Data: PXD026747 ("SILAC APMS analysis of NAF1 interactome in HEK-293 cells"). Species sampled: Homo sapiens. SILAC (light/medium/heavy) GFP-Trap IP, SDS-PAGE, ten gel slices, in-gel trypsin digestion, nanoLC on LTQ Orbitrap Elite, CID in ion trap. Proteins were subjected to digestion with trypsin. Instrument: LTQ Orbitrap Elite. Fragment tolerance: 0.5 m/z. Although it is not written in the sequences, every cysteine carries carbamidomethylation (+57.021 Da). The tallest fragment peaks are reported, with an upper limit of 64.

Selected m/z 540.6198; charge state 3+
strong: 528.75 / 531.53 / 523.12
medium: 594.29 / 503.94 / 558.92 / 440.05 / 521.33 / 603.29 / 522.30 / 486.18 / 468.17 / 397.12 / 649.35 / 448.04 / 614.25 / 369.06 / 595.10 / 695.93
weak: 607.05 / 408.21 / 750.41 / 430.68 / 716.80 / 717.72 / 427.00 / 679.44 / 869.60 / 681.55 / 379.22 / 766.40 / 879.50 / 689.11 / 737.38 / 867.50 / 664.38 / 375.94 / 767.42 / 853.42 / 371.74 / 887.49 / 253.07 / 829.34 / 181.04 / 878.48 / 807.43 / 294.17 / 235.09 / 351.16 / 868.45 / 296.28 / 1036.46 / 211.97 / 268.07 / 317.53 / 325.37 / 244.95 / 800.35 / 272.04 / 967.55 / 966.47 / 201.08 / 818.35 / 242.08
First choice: EDGLAQQQTQLNLR[+6.0201] (secure)
Modified residues: a heavy SILAC label on R14
Precursor error: +0.3 ppm
Intensity explained: 36%
Protein: Fatty acid synthase (FASN, P49327)
Residues: 2207-2220
Measured neutral mass: 1618.838 Da
Stretches of unproven order: E1-D2, G3-L4
Identified fragments: 181.04 -> y1 +R[+6.0201]; 294.17 -> y2 +L; 408.21 -> y3 +N; 521.33 -> y4 +L; 649.35 -> y5 +Q; 750.41 -> y6 +T; 878.48 -> y7 +Q; 440.05 -> y7++; 503.94 -> y8++ +Q; 603.29 -> y10++ +AQ; 244.95 -> b2 +ED; 486.18 -> b5 +GLA; 614.25 -> b6 +Q; 371.74 -> b7++ +Q; 607.05 -> b11++; 558.92 -> y9-H2O++; 594.29 -> y10-H2O++; 397.12 -> b4-H2O; 468.17 -> b5-H2O